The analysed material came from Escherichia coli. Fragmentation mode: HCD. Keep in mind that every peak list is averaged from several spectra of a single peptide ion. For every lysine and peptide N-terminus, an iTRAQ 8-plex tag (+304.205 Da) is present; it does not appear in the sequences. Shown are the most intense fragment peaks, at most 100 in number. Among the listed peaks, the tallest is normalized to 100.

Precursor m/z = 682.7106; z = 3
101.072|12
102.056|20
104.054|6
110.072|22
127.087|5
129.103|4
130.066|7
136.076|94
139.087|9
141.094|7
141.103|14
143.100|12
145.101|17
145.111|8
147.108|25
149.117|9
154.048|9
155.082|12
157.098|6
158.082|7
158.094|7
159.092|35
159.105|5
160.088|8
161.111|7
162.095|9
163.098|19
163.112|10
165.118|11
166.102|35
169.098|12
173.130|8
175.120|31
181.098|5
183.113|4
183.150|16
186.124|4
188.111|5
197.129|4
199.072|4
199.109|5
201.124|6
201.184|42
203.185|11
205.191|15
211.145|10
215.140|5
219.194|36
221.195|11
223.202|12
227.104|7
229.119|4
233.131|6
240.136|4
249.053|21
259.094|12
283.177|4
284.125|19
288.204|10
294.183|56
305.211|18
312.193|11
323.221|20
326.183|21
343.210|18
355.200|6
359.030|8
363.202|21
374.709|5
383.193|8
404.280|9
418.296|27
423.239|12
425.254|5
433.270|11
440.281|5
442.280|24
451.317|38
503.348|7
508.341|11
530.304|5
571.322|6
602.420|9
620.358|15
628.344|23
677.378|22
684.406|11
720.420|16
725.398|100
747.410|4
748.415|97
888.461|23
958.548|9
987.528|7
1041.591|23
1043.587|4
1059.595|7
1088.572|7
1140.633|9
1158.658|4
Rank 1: LSDGAPLTVYPGEVPAR, confident, 99%
Explained intensity: 49%; Protein match: Ras-like GTPase YcjX (ycjX, P76046); Location: 403-419; Protein's organism: Escherichia coli; Residues the ladder does not order: S2-D3, P6-L7, P15-A16
Assigned peaks:
- 725.398: y(7)
- 748.415: b(5)
- 136.076: immonium Y
- 294.183: int. PLT-18
- 175.120: y(1)
- 418.296: b(1)
- 442.280: y(4)
- 888.461: y(8)
- 628.344: y(6)
- 1041.591: b(8)-18
- 677.378: b(4)
- 326.183: y(3)-17
- 363.202: y(7)^2+
- 102.056: immonium E
- 284.125: int. PGE
- 305.211: intact tag
- 343.210: y(3)
- 720.420: a(5)
- 620.358: b(3)
- 312.193: int. PLT
- 958.548: b(7)
- 383.193: int. PGEV
- 1059.595: b(8)
- 987.528: y(9)
- 158.094: y(1)-17
- 1088.572: y(10)
- 571.322: y(5)
- 425.254: y(4)-17
- 1158.658: b(9)